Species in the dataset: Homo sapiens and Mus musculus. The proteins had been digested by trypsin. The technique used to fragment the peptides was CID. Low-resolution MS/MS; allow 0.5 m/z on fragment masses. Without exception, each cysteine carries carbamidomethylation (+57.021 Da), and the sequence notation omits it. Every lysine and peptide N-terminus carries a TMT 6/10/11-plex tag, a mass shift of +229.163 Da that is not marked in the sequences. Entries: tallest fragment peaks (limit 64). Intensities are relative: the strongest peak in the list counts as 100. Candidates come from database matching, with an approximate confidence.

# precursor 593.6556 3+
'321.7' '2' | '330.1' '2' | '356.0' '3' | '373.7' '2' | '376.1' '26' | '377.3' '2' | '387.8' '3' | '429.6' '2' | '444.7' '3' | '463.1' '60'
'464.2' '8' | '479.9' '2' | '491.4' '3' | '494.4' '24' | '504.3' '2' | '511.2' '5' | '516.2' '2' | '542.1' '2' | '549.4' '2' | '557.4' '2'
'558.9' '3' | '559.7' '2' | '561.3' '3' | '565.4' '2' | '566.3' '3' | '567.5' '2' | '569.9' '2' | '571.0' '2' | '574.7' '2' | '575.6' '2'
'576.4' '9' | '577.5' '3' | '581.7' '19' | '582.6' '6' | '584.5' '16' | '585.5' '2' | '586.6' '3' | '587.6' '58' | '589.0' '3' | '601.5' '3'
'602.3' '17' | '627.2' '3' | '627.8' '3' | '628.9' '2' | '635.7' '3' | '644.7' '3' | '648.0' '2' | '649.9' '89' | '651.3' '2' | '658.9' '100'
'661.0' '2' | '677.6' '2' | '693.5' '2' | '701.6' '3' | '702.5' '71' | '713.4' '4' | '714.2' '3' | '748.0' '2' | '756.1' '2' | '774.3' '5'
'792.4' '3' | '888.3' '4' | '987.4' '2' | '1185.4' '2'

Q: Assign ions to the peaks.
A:
658.9,b9++
649.9,b9-H2O++
702.5,b10++
463.1,y2+ or a2+
587.6,prec-H2O+++
376.1,y1+
494.4,b6++ or y7-H2O++
602.3,b8++
576.4,y3+
774.3,b4+
888.3,b5+
577.5,y3+ 13C
491.4,b2+
444.7,b5++
644.7,y9++
792.4,y5+
987.4,b6+
377.3,y1+ 13C

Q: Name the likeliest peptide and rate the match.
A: NM[+15.9949]PWNVDTLSK
Certainty: confident
Not ruled out: none

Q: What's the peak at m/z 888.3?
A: The signal at m/z 888.3 corresponds to b5+, namely the first 5 residues (NMPWN), charge 1+.

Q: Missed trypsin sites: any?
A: It has none.